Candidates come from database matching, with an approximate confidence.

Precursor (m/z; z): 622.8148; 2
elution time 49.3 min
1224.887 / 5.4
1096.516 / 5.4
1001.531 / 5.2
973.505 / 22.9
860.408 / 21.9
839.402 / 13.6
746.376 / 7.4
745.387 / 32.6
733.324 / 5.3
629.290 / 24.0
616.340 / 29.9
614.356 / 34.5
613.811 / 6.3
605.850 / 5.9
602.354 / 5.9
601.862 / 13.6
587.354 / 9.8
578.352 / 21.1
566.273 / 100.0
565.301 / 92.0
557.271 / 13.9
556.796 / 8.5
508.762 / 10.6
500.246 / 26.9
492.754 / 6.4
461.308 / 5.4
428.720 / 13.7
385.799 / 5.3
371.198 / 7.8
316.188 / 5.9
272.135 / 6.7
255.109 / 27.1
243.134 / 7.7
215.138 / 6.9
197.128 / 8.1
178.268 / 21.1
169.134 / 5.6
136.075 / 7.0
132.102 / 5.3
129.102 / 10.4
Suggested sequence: DRIDEARQEL
Assignment confidence: almost certain
Mods: none; Molecular formula: C50H85N17O20; Error: -0.5 ppm; Backbone bonds with an ion: 8 of 9; Species: Homo sapiens; Neutral mass: 1243.615 Da
Peak identities: 565.30: y9++; 745.39: y6; 616.34: y5; 255.11: b2-NH3; 500.25: b4; 629.29: b5; 973.51: y8; 860.41: y7; 557.27: b9++; 428.72: b7++; 839.40: b7-NH3; 556.80: y9-NH3++; 371.20: y3-H2O; 243.13: y2-H2O; 272.14: b2; 492.75: b8++; 613.81: p-H2O++; 1096.52: b9-NH3; 132.10: y1

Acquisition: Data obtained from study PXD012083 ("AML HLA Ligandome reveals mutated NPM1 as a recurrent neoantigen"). Origin (species): Homo sapiens. Sample conditions: clinical group: acute myeloid leukemia; extract: HLA-bound peptides (immunoprecipitation). No protease digestion was performed before the peptides were measured. Fragmentation by HCD.